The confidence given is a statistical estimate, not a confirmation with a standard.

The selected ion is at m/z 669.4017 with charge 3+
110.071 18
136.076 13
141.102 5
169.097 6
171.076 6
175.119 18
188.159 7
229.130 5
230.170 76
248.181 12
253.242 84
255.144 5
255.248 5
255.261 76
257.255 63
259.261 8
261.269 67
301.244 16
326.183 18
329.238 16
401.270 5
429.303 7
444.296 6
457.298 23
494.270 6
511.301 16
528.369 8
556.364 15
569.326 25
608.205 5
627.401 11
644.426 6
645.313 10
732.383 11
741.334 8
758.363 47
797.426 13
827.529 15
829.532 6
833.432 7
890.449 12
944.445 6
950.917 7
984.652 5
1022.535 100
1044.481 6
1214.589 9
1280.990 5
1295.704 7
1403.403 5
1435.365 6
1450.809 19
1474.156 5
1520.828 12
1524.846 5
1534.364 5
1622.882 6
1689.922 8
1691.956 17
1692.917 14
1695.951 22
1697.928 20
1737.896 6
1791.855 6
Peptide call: (+229.16)-VQVAK(+229.16)PQQSAPAPAR
Conf.: secure, 99%
PTMs: a TMT 6/10/11-plex tag on the N-terminus and a TMT 6/10/11-plex tag on K5
Precursor error: -0.3 ppm
Backbone bonds with an ion: 8 of 14
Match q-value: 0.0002
From protein: PDZ domain-containing protein (MGAL_10B022842, A0A8B6DX56)
Residues: 495-509
Protein's organism: Mytilus galloprovincialis
Residues whose order the peaks leave open: P6-Q7, Q8-A10, P11-A14
Ions assigned: 1022.535 y10, 230.170 tag ion, 457.298 b2, 326.183 y3-17, 175.119 y1, 511.301 y5, 301.244 a1, 329.238 b1, 556.364 b3, 797.426 y8, 627.401 b4, 528.369 a3, 429.303 a2, 494.270 y5-17, 984.652 b5, 229.130 y2-17

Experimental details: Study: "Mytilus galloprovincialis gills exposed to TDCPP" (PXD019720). The sample was obtained from Mytilus galloprovincialis. Recorded for this sample: run type: fraction series; material: gills; mixed conditions: control, solvent control (acetone) and TDCPP 10 µg/L at 7 and 28 days; extract: high pH reversed-phase peptide fraction; fraction: fraction 7. Proteins were proteolysed with trypsin. Instrument for these spectra: LTQ Orbitrap Elite.